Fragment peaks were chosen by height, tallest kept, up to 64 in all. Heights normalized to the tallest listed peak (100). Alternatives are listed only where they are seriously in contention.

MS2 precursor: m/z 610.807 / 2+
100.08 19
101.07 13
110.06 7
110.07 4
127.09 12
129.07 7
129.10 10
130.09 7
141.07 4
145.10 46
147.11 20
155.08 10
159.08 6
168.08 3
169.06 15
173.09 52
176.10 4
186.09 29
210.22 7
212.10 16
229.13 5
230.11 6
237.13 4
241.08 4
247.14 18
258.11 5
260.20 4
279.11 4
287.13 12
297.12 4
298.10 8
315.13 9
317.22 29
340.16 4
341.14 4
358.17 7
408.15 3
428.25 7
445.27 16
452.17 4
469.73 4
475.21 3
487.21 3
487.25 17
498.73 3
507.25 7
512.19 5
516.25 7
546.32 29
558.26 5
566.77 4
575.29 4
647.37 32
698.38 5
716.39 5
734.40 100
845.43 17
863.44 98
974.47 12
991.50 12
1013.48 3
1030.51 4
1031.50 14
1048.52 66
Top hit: ATGQESTTQGLK (firm)
PTMs: none; Formula: C49H85N15O21; Theoretical neutral mass: 1219.6044 Da; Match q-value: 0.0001; From protein: Uncharacterized protein LOC116290232 (LOC116290232, A0A6P8H9G2); Measured neutral mass: 1219.599 Da
What each peak is:
100.08 19 ?
101.07 13 immonium Q
110.06 7 ?
110.07 4 ?
127.09 12 ?
129.07 7 ?
129.10 10 y1-H2O
130.09 7 y1-NH3
141.07 4 internal TG-H2O
145.10 46 a2
147.11 20 y1
155.08 10 b2-H2O
159.08 6 internal TG
168.08 3 ?
169.06 15 ?
173.09 52 b2
176.10 4 ?
186.09 29 internal GQ
210.22 7 ?
212.10 16 b3-H2O
229.13 5 ?
230.11 6 b3
237.13 4 ?
241.08 4 ?
247.14 18 ?
258.11 5 internal QE
260.20 4 y2
279.11 4 ?
287.13 12 internal TGQ
297.12 4 internal GQE-H2O
298.10 8 ?
315.13 9 internal GQE
317.22 29 y3
340.16 4 b4-H2O
341.14 4 b4-NH3
358.17 7 b4
408.15 3 ?
428.25 7 y4-NH3
445.27 16 y4
452.17 4 ?
469.73 4 ?
475.21 3 ?
487.21 3 b5
487.25 17 y9-H2O(2+)
498.73 3 ?
507.25 7 ?
512.19 5 ?
516.25 7 y10-NH3(2+)
546.32 29 y5
558.26 5 ?
566.77 4 y11-NH3(2+)
575.29 4 y11(2+)
647.37 32 y6
698.38 5 ?
716.39 5 y7-H2O
734.40 100 y7
845.43 17 y8-H2O
863.44 98 y8
974.47 12 y9-NH3
991.50 12 y9
1013.48 3 ?
1030.51 4 y10-H2O
1031.50 14 y10-NH3
1048.52 66 y10

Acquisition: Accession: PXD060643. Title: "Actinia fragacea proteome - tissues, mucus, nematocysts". The biological source of the sample is Actinia fragacea. Conditions of this sample: extract: SDT buffer protein extract, trypsin digest. Digestion was done with trypsin. Fragment spectra were generated by HCD and measured on Q Exactive HF.